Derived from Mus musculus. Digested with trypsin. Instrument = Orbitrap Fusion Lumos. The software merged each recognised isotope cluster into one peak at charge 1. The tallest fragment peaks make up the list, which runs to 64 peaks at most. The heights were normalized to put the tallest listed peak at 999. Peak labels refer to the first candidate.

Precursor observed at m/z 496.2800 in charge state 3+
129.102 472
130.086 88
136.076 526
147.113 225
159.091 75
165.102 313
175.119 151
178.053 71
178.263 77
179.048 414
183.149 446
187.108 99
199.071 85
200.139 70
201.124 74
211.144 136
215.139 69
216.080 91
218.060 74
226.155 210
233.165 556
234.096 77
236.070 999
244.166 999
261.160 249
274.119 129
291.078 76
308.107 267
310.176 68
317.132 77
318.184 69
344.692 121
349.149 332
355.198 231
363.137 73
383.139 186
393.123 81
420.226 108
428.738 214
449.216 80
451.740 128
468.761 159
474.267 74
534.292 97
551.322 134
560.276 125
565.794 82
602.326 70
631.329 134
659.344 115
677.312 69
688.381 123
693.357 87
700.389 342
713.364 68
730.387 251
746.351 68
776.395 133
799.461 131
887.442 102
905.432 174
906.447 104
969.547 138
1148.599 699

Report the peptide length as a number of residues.
13 amino acid residues.

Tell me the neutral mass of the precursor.
The m/z less the proton mass (1.00728), all multiplied by 3, is 1485.818 Da.

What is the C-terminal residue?
Lysine, K.

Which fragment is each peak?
[(147.113, "y1"), (244.166, "y2"), (187.108, "y3++"), (700.389, "y6"), (799.461, "y7"), (468.761, "y8++"), (1148.599, "y10"), (226.155, "b2"), (551.322, "b5"), (688.381, "b6"), (344.692, "b6++"), (451.740, "b8++"), (129.102, "y1-H2O"), (130.086, "y1-NH3"), (355.198, "y3-H2O"), (565.794, "y10-H2O++"), (534.292, "b5-NH3"), (449.216, "int. PDHV")]

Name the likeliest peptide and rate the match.
KPLPDHVS[Formyl]IVEPK
Estimated confidence: strong
Other possibilities: none in contention

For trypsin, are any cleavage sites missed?
Zero.